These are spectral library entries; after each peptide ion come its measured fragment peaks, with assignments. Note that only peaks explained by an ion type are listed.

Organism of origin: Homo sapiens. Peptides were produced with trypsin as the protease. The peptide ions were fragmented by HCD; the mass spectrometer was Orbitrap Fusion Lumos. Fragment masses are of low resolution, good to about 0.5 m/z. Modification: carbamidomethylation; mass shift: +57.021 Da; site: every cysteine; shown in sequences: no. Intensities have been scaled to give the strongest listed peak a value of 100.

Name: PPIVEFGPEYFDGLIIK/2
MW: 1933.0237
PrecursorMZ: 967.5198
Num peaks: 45
195.11 14 b2
260.20 84 y2
308.25 71 b3
373.37 33 y3
379.34 28 a4
407.32 88 b4
408.18 13 b4 isotope
508.29 16 a5
536.34 90 b5
537.33 19 b5 isotope
543.42 88 y5
544.38 20 y5 isotope
655.44 26 a6
658.37 12 y6
683.44 45 b6
684.40 16 b6 isotope
740.42 43 b7
741.46 13 b7 isotope
805.58 24 y7
919.22 14 y16++
1111.58 14 b10-H2O
1129.62 100 b10
1130.61 38 b10 isotope
1194.72 50 y10
1195.74 22 y10 isotope
1251.75 82 y11
1252.76 42 y11 isotope
1276.68 19 b11
1277.76 13 b11 isotope
1391.70 49 b12
1392.73 32 b12 isotope
1398.81 63 y12
1399.77 40 y12 isotope
1448.70 74 b13
1449.71 47 b13 isotope
1509.77 11 y13-H2O
1527.82 45 y13
1528.80 30 y13 isotope
1533.80 22 a14
1561.83 49 b14
1562.83 35 b14 isotope
1626.92 36 y14
1627.86 27 y14 isotope
1674.86 22 b15
1675.89 20 b15 isotope
Match confidence: very high, 99%

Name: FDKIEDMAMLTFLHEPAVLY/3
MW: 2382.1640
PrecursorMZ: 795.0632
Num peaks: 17
182.13 100 y1
295.16 89 y2
391.09 20 b3
504.32 56 b4
633.32 18 b5
639.32 16 b11-H2O++
748.34 17 b6
879.38 21 b7
911.72 80 b15++
950.57 37 b8
995.80 88 b17++
1045.30 50 b18++
1081.59 34 b9
1082.52 26 b9 isotope
1189.71 20 y10
1194.54 16 b10
1555.69 16 b13
Match confidence: very high, 99%

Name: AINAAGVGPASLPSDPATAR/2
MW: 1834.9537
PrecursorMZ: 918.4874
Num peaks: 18
175.08 26 y1
185.16 16 b2
228.23 15 y2-H2O
299.21 37 b3
370.25 16 b4
424.24 16 b5-NH3
498.29 19 b6
515.39 100 y5
516.34 37 y5 isotope
654.35 13 b8
814.43 39 y8
815.49 26 y8 isotope
1182.62 58 y12
1183.70 29 y12 isotope
1239.69 85 y13
1240.71 60 y13 isotope
1338.79 16 y14
1395.70 22 y15
Match confidence: very high, 98%

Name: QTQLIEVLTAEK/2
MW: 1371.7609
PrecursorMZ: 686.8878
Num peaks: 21
129.14 20 y1-H2O
340.25 12 b3-H2O
358.22 62 b3
359.18 12 b3 isotope
443.26 8 a4
448.24 17 y4
471.27 21 b4
544.35 6 y5-NH3
561.36 24 y5
660.41 38 y6
661.39 7 y6 isotope
713.39 8 b6
771.57 6 y7-H2O
789.46 74 y7
790.44 21 y7 isotope
902.52 100 y8
903.49 50 y8 isotope
1015.57 59 y9
1016.60 20 y9 isotope
1026.52 18 b9
1027.46 13 b9 isotope
Match confidence: very high, 98%

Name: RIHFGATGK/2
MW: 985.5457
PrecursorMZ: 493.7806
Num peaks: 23
110.13 33 imm. H
120.17 15 imm. F
129.12 100 a1
147.18 49 y1
186.13 21 y2-H2O
204.19 58 y2
305.22 26 y3
306.32 39 b5++
407.29 33 b3
408.32 11 b3 isotope
433.30 18 y5
485.05 91 p-H2O++
554.36 14 b4
580.35 23 y6
611.40 20 b5
612.55 10 b5 isotope
682.42 41 b6
683.43 17 b6 isotope
717.47 10 y7
765.42 16 b7-H2O
783.56 20 b7
812.51 10 y8-H2O or a8
840.44 24 b8
Match confidence: very high, 99%